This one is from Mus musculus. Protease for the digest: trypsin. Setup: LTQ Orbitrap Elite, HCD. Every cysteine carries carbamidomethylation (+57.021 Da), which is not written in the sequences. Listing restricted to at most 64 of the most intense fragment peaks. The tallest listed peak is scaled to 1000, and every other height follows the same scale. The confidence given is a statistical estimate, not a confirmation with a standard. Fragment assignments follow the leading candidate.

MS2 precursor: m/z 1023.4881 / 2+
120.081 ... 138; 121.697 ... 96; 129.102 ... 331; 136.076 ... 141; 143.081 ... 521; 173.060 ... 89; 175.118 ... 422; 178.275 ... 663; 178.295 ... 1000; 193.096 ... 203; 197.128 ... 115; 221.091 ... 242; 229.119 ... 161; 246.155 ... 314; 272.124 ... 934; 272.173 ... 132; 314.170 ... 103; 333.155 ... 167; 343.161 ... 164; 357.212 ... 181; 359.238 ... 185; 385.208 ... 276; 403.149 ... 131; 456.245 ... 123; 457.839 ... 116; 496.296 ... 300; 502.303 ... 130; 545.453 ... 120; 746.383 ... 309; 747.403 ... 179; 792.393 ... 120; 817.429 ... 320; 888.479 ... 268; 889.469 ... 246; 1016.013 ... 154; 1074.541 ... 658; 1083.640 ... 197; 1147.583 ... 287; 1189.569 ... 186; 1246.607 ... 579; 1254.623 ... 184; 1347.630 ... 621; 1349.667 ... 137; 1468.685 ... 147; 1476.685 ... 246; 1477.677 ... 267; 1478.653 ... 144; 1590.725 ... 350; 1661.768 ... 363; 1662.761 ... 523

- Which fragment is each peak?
  - 175.12: y1 +R
- 246.16: y2 +A
- 359.24: y3 +L
- 496.30: y4 +H
- 746.38: y6 +SY
- 817.43: y7 +A
- 1074.54: y9 +WA
- 1189.57: y10 +D
- 1246.61: y11 +G
- 1347.63: y12 +T
- 1476.69: y13 +E
- 1590.73: y14 +N
- 1661.77: y15 +A
- 143.08: b2 +AA
- 272.12: b3 +E
- 385.21: b4 +I
- 456.25: b5 +A
- 357.21: a4
- 314.17: internal AEI
- 136.08: imm Y
- 1477.68: y13 iso1
- 1662.76: y15 iso1

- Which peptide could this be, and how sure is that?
  #1 AAEIANETGDWAASYHLAR, probability 0.99